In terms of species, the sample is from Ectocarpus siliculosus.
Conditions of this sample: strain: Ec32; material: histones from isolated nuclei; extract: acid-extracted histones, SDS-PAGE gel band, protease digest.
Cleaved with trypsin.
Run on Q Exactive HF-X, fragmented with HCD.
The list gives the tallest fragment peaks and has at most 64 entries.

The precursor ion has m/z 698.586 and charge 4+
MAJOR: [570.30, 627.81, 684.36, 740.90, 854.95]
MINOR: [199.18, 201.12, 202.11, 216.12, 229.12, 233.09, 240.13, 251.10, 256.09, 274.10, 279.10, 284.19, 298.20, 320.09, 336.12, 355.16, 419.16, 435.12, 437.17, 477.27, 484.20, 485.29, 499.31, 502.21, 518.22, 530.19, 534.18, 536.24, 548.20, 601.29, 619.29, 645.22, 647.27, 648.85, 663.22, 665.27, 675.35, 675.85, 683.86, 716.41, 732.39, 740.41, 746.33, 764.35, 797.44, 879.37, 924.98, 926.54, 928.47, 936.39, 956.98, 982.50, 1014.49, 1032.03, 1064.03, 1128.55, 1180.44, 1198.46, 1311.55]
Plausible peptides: {"YDGTVEVDGM(ox)DLILDGQ(deam)RVPTSHTR": "favoured"}
Neutral mass: 2790.315 Da
Fragment matches: y(8)^2 477.27; y(10)^2 570.30; y(11)^2 627.81; y(12)^2 684.36; y(13)^2 740.90; y(15)^2 854.95; y(16)^2 928.47; y(17)^2 956.98; y(18)^2 1014.49; y(19)^2 1064.03; y(20)^2 1128.55; b(2) 279.10; b(3) 336.12; b(4) 437.17; b(5) 536.24; b(6) 665.27; b(7) 764.35; b(8) 879.37; b(9) 936.39; b(11) 1198.46; b(12) 1311.55; y(11)-17^2 619.29; y(12)-18^2 675.35; y(12)-17^2 675.85; y(13)-17^2 732.39; y(17)-64^2 924.98; y(18)-64^2 982.50; y(19)-64^2 1032.03; b(4)-18 419.16; b(5)-18 518.22; b(6)-18 647.27; b(7)-18 746.33; b(11)-18 1180.44; a(2) 251.10; internal-TV 201.12; internal-VE 229.12; internal-DGT-18 256.09; internal-DGT 274.10; internal-DGM(ox) 320.09; internal-DGM(ox)D 435.12